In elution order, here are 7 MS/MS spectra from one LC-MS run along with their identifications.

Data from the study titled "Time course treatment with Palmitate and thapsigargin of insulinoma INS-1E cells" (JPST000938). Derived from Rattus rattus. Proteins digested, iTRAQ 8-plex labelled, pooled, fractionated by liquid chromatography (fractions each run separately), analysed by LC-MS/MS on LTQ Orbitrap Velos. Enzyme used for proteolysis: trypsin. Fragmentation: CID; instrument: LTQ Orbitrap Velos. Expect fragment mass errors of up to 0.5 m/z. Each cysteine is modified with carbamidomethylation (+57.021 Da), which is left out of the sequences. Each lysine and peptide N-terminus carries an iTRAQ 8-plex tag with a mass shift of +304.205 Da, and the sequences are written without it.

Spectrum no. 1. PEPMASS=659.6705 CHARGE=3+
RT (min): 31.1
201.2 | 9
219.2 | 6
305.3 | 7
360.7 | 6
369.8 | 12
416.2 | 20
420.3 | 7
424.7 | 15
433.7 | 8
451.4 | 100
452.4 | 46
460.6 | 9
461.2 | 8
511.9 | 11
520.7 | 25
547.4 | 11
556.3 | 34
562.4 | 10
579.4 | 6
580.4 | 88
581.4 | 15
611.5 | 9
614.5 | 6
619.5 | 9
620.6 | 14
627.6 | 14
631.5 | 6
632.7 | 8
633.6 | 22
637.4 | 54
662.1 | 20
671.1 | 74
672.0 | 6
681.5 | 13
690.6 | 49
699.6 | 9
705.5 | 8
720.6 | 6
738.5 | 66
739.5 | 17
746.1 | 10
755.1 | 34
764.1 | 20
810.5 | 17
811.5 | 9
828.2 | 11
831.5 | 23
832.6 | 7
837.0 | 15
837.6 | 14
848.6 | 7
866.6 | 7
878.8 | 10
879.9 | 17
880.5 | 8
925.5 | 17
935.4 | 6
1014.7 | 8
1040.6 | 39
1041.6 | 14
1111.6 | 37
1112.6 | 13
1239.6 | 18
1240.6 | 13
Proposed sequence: FQTEDDAQTGEK (almost certain)
Formula: C70[13C]14H133N21[15N]2O31; Intensity explained: 71%; Measured neutral mass: 1975.990 Da
Annotation:
ion	m/z
y4++	369.8
y5++	433.7
y1	451.4
b6-H2O++	511.9
b6++	520.7
b7-H2O++	547.4
b7++	556.3
b2-H2O or y2-H2O	562.4
y2 or b2	580.4
b8-H2O++	611.5
y3-H2O	619.5
b8++	620.6
y3	637.4
b9-H2O++	662.1
b9++	671.1
b3	681.5
b10-H2O++ or y10-H2O++	690.6
y10++ or b10++	699.6
y4	738.5
y4 M+1	739.5
b11-H2O++	755.1
b11++	764.1
b4	810.5
b4 M+1	811.5
y5-H2O	848.6
y5	866.6
b5	925.5
b6	1040.6
b6 M+1	1041.6
b7	1111.6
b7 M+1	1112.6
b8	1239.6
b8 M+1	1240.6

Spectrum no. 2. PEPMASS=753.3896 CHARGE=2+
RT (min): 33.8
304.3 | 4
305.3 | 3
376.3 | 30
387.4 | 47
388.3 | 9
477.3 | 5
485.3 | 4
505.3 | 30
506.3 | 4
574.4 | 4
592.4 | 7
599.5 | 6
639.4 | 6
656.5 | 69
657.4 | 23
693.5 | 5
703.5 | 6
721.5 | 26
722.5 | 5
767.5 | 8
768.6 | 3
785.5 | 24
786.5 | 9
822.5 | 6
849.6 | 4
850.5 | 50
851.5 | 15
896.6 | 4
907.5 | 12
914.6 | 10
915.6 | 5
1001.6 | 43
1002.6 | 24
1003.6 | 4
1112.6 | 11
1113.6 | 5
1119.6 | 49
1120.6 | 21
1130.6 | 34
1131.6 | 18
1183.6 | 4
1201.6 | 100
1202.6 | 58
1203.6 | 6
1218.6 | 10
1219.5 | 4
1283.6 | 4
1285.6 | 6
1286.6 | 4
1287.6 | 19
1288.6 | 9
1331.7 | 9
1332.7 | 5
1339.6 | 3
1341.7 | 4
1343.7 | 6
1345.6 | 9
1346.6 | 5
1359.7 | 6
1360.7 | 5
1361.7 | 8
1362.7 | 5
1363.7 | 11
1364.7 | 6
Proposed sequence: AESEEGPDVLR (almost certain)
Formula: C56[13C]7H104N17[15N]O24; Intensity explained: 69%; Protein match: Protein transport protein SEC23 (Sec23b, A0A8I5ZKS5); Position in protein: 536-546; Measured neutral mass: 1504.765 Da
Annotation:
ion	m/z
b1	376.3
y3	387.4
y3 M+1	388.3
a2	477.3
y4-NH3	485.3
b2	505.3
b2 M+1	506.3
b3-H2O	574.4
b3	592.4
y5	599.5
y6-NH3	639.4
y6	656.5
y6 M+1	657.4
a4	693.5
b4-H2O	703.5
b4	721.5
b4 M+1	722.5
y7-H2O	767.5
y7	785.5
y7 M+1	786.5
a5	822.5
b5	850.5
b5 M+1	851.5
y8-H2O	896.6
b6	907.5
y8	914.6
y8 M+1	915.6
y9	1001.6
y9 M+1	1002.6
y10-H2O	1112.6
b8	1119.6
b8 M+1	1120.6
y10	1130.6
y10 M+1	1131.6
b9	1218.6
b9 M+1	1219.5
b10	1331.7
b10 M+1	1332.7

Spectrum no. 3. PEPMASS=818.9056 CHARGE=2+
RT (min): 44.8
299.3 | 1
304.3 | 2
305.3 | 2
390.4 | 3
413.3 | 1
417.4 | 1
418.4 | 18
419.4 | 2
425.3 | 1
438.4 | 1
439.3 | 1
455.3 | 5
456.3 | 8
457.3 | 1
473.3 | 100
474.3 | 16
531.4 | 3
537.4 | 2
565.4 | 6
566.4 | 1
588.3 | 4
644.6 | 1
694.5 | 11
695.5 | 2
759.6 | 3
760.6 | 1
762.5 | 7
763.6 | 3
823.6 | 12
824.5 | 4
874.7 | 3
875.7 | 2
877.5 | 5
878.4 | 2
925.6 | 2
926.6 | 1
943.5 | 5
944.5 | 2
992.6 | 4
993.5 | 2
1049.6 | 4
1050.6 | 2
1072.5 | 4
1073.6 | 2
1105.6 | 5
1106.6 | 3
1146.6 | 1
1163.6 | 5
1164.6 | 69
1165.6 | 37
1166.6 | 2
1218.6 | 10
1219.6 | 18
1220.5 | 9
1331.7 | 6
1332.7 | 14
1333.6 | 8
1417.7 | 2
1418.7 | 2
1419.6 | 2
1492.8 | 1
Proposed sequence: LFEEPEDPSNR (almost certain)
Formula: C64[13C]7H109N18[15N]O25; Intensity explained: 78%; Measured neutral mass: 1635.797 Da
Annotation:
ion	m/z
a1	390.4
b1	418.4
b1 M+1	419.4
y4-H2O	455.3
y4-NH3	456.3
y4-NH3 M+1	457.3
y4	473.3
y4 M+1	474.3
a2	537.4
b2	565.4
b2 M+1	566.4
y5	588.3
b3	694.5
b3 M+1	695.5
b4	823.6
b4 M+1	824.5
y8	943.5
y8 M+1	944.5
b6	1049.6
b6 M+1	1050.6
y9	1072.5
y9 M+1	1073.6
b7-H2O	1146.6
b7	1164.6
b7 M+1	1165.6
y10	1219.6
y10 M+1	1220.5
b9-NH3	1331.7

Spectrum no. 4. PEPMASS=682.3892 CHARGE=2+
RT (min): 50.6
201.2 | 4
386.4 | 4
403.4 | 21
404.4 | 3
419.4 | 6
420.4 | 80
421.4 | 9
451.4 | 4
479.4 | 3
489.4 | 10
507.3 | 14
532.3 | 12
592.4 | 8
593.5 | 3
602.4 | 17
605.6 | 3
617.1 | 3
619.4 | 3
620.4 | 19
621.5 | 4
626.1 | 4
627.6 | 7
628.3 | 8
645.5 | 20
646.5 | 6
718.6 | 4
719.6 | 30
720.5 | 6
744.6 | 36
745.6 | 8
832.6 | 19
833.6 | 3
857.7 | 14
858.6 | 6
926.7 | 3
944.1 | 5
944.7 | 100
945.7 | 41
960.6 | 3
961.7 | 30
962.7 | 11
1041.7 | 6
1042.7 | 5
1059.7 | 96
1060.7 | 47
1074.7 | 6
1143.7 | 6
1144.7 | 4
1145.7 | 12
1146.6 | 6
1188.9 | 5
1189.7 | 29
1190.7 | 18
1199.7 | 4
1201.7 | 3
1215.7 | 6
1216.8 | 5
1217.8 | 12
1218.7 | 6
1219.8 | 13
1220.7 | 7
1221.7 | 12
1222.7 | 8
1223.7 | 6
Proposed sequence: DSIVLELDR (almost certain)
Formula: C52[13C]7H102N15[15N]O20; Intensity explained: 65%; Measured neutral mass: 1362.764 Da
Annotation:
ion	m/z
y3-NH3	386.4
y3	403.4
y3 M+1	404.4
b1	420.4
b1 M+1	421.4
a2	479.4
b2-H2O	489.4
b2	507.3
y4	532.3
a3	592.4
b3-H2O	602.4
b3	620.4
b3 M+1	621.5
y5-H2O	627.6
y5	645.5
y5 M+1	646.5
b4	719.6
b4 M+1	720.5
y6	744.6
y6 M+1	745.6
b5	832.6
b5 M+1	833.6
y7	857.7
y7 M+1	858.6
y8-H2O	926.7
y8	944.7
y8 M+1	945.7
b6	961.7
b6 M+1	962.7
b7	1074.7
b8	1189.7
b8 M+1	1190.7

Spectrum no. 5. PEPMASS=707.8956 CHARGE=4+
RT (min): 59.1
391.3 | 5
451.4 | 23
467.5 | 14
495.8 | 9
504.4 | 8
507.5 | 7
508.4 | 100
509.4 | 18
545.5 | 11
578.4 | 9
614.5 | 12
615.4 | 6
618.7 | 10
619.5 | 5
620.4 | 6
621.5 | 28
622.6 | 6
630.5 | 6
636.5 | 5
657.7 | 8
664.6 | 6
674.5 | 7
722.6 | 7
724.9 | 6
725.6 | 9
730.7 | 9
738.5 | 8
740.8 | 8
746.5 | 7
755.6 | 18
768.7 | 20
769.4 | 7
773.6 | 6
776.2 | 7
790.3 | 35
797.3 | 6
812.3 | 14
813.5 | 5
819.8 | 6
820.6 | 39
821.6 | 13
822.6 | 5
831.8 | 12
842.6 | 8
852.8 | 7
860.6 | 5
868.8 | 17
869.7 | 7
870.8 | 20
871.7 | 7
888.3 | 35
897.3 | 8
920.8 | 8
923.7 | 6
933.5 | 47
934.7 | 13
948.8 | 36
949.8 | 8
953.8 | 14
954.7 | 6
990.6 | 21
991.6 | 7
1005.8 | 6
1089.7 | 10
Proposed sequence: GTDELLGVM[Oxidation]DQVTIINSTLGK (almost certain)
Formula: C108[13C]14H210N30[15N]2O41S; Intensity explained: 62%; Protein match: Glycine C-acetyltransferase (Gcat, A0A0G2K2Q2); Position in protein: 242-262; Measured neutral mass: 2827.553 Da
Annotation:
ion	m/z
y1	451.4
b6++	467.5
y2	508.4
y2 M+1	509.4
b8++	545.5
b3	578.4
y3	621.5
y3 M+1	622.6
y4	722.6
b11++	740.8
b12++	790.3
y12++	797.3
b5	820.6
b5 M+1	821.6
y13++	870.8
b14-H2O++	888.3
y6	923.7
b6	933.5
b6 M+1	934.7
y15++	948.8
b15++	953.8
b7	990.6
b7 M+1	991.6
b8	1089.7

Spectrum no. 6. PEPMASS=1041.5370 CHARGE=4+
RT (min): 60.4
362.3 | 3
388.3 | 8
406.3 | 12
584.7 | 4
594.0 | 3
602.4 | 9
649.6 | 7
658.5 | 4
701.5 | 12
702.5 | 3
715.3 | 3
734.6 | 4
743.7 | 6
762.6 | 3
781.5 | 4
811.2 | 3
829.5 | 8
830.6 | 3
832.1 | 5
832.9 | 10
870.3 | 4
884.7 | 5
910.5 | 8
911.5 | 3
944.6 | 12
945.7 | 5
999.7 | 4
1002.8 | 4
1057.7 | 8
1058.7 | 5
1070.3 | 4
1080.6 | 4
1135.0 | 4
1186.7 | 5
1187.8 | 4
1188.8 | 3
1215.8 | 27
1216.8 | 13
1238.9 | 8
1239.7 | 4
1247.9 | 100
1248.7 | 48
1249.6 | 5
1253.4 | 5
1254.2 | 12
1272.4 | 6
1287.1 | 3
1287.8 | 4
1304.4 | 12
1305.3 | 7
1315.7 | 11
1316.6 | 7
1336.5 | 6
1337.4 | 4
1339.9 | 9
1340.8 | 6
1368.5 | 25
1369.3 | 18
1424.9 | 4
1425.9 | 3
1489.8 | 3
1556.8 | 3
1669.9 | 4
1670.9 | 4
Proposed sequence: TPVVQDLEELGALPEEAAGGDEDREKEILM[Oxidation]ER (almost certain)
Formula: C163[13C]14H292N46[15N]2O64S; Intensity explained: 53%; Protein match: Unconventional myosin-IXb (Myo9b, Q63358); Position in protein: 1898-1929; Measured neutral mass: 4162.119 Da
Annotation:
ion	m/z
b1	406.3
b3	602.4
b4	701.5
b4 M+1	702.5
y9++	762.6
b5	829.5
b5 M+1	830.6
b6	944.6
b6 M+1	945.7
b7	1057.7
b7 M+1	1058.7
y16++	1070.3
b8	1186.7
b8 M+1	1187.8
y7 or y19-H2O++	1238.9
y19++	1247.9
b22-H2O++	1254.2
y20++	1304.4
b9	1315.7
b9 M+1	1316.6
y21++	1339.9
y22++	1368.5
y23++	1424.9
b12	1556.8
b13	1669.9
b13 M+1	1670.9

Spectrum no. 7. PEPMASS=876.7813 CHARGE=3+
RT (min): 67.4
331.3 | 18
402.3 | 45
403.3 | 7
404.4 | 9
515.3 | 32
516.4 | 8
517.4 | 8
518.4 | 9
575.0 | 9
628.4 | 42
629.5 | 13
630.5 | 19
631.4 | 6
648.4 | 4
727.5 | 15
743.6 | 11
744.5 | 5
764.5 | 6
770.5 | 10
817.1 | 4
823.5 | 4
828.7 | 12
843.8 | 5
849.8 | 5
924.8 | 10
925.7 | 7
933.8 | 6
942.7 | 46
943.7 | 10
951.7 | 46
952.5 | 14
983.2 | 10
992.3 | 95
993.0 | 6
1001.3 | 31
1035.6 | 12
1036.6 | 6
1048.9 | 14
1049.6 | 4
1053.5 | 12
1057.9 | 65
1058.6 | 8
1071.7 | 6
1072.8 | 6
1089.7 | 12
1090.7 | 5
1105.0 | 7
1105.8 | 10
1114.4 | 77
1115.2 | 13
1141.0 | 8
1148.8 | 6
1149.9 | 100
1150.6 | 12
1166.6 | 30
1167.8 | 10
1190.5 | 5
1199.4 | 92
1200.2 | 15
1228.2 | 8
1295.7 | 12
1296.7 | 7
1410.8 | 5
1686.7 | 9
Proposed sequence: STNSEETIEDEFNTVLLAVGR (almost certain)
Formula: C105[13C]7H182N29[15N]O42; Intensity explained: 78%; Protein match: Thioredoxin reductase 1, cytoplasmic (Txnrd1, O89049); Position in protein: 273-293; Measured neutral mass: 2627.322 Da
Annotation:
ion	m/z
y3	331.3
y4	402.3
y4 M+1	403.3
y5	515.3
y5 M+1	516.4
y6	628.4
y6 M+1	629.5
b9++	648.4
y7	727.5
b11++	770.5
b5	823.5
y8	828.7
b12++	843.8
y9	942.7
y9 M+1	943.7
b14++	951.7
b15-H2O++	992.3
b15++	1001.3
b7-H2O	1035.6
b7	1053.5
b16++	1057.9
y10-H2O	1071.7
y10	1089.7
y10 M+1	1090.7
b17++	1114.4
b8-H2O	1148.8
b18++	1149.9
b8	1166.6
b8 M+1	1167.8
b19++	1199.4
b9	1295.7
b9 M+1	1296.7
b10	1410.8
b12	1686.7